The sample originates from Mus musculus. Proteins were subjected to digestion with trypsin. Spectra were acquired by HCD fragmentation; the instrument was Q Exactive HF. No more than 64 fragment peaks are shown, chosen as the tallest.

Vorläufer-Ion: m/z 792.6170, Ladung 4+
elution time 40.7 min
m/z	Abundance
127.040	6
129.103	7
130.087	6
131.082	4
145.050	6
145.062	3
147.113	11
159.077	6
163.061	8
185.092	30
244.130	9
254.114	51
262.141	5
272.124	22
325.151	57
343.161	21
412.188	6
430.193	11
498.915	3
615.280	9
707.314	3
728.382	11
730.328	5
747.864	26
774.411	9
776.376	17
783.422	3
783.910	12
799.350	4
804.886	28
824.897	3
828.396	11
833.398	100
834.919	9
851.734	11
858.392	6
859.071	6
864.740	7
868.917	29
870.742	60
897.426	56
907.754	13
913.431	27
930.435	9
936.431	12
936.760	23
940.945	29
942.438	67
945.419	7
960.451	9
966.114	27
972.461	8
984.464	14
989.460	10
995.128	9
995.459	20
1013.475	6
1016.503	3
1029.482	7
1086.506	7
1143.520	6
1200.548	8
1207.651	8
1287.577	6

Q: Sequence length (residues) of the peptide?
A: The peptide has 37 residues.

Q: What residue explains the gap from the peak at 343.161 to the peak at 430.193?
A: The gap amounts to 87.032; the matching residue is serine (S) at residue mass 87.032.

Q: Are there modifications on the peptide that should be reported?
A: Yes. Reportable: acetylation on the N-terminus.

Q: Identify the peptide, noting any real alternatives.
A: [Acetyl]-AASASQGGRSGGGGGSSGAGGGPSCGTSSSRSGLLDK, 99%

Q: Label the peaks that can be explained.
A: 129.103 y1-H2O; 130.087 y1-NH3; 131.082 int(AS-CO); 145.062 int(SG); 147.113 y1; 159.077 int(AS); 185.092 b2; 244.130 a3; 254.114 b3-H2O; 262.141 y2; 272.124 b3; 325.151 b4-H2O; 343.161 b4; 412.188 b5-H2O; 430.193 b5; 498.915 y15(3+); 615.280 b7; 707.314 b18-H2O(2+); 747.864 y15(2+); 776.376 y16(2+); 804.886 y17(2+); 824.897 y18-NH3(2+); 828.396 b9; 833.398 y18(2+); 851.734 y30(3+); 868.917 y19(2+); 870.742 y31(3+); 897.426 y20(2+); 913.431 y32(3+); 940.945 y21(2+); 942.438 y33(3+); 966.114 y34(3+); 972.461 b11; 984.464 y22(2+); 995.128 y35(3+); 995.459 y35(3+) iso1; 1029.482 b12; 1086.506 b13; 1143.520 b14; 1200.548 b15; 1207.651 y12; 1287.577 b16

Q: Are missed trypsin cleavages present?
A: Cleavage was missed after R9 and R31, for a total of 2.

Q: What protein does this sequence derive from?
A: Signal peptidase complex subunit 2 (Spcs2, Q9CYN2), residues 2 to 38.

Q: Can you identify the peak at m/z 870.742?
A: m/z 870.742 is identified as y31(3+), representing the last 31 residues (GGRSGGGGGSSGAGGGPSCGTSSSRSGLLDK), charge 3+.